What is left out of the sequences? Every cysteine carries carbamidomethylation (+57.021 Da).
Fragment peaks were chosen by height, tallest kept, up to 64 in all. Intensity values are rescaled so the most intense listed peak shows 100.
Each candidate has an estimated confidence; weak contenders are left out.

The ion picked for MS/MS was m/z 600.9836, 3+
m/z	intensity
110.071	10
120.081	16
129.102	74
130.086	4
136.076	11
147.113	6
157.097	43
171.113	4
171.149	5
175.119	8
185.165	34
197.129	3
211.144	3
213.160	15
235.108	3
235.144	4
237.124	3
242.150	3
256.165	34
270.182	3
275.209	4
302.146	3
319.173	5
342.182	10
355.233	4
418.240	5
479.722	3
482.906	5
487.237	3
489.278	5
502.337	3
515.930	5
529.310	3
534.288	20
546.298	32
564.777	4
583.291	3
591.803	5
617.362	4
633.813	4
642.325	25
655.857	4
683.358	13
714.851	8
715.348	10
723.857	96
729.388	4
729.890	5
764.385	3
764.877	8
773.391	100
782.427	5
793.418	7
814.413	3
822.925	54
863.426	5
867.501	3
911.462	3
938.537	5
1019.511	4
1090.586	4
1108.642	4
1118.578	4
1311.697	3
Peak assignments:
- y1, 175.12
- y3, 319.17
- y4, 418.24
- y5, 489.28
- y6, 546.30
- y7, 683.36
- y7^2, 342.18
- y8, 782.43
- y9, 911.46
- y10^2, 534.29
- y11^2, 591.80
- y12^2, 642.33
- y13^2, 723.86
- y13^3, 482.91
- y14^2, 773.39
- y14^3, 515.93
- y15^2, 822.93
- b1, 157.10
- b2, 256.17
- b3, 355.23
- b8, 1019.51
- b9, 1118.58
- y3-NH3, 302.15
- y11-NH3^2, 583.29
- y12-NH3^2, 633.81
- y13-H2O^2, 714.85
- y13-NH3^2, 715.35
- y14-H2O^2, 764.39
- y14-NH3^2, 764.88
- y15-NH3^2, 814.41
- a1, 129.10
- a9, 1090.59
- internal-AV, 171.11
- immonium H, 110.07
- immonium Y, 136.08
Proposed sequence: [+43.0058]-IVVYTDREVHGAVGSR
Probability: 99%
Share of listed intensity explained: 80%; Backbone bonds with an ion: 14 of 15; Protein: Myelin protein P0 (MPZ, P25189); Position in protein: 30-45; Organism: Homo sapiens; Order not shown by the fragments: G14-S15

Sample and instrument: The sample was taken from Homo sapiens. Sample conditions: clinical group: histologically normal; time: adult; material: spinal cord; extract: basic reversed-phase peptide fractionation; method: basic reversed-phase fractionation, LTQ Orbitrap Elite; fraction: 09. The fragments were produced by HCD.